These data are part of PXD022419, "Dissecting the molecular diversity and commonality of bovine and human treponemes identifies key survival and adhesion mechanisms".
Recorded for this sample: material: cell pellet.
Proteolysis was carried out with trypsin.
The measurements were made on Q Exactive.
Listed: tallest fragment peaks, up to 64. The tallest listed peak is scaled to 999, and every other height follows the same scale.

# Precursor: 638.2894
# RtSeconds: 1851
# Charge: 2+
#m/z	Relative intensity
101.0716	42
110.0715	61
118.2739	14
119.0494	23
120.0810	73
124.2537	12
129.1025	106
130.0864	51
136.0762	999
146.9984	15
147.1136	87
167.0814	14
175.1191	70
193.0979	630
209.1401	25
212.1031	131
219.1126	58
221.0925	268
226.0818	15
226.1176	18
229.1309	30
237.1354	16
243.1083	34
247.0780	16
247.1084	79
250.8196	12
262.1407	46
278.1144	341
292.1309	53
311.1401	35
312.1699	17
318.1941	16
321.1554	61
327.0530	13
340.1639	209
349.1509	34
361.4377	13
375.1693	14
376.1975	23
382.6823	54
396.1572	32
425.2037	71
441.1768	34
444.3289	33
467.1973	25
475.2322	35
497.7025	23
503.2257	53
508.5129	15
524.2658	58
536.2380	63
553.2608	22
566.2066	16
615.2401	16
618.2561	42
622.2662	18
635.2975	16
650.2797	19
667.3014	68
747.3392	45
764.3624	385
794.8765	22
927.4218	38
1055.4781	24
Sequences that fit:
* GYGAYPNQYDK | 0.99
Mass error: +5.9 ppm
Share of listed intensity explained: 80%
Bond coverage: 9 of 10
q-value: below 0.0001
Fragment annotation: imm Q at 101.0716, y1-H2O at 129.1025, y1-NH3 at 130.0864, imm Y at 136.0762, y1 at 147.1136, a2 at 193.0979, int(PN) at 212.1031, b2 at 221.0925, int(NQ) at 243.1083, y2 at 262.1407, b3 at 278.1144, int(QY) at 292.1309, a4 at 321.1554, int(PNQ) at 340.1639, b4 at 349.1509, int(YPN) at 375.1693, y6(2+) at 382.6823, y3 at 425.2037, int(YPNQ) at 503.2257, y4-NH3 at 536.2380, y4 at 553.2608, int(PNQYD) at 618.2561, y5-NH3 at 650.2797, y5 at 667.3014, y6-NH3 at 747.3392, y6 at 764.3624, y7 at 927.4218, y9 at 1055.4781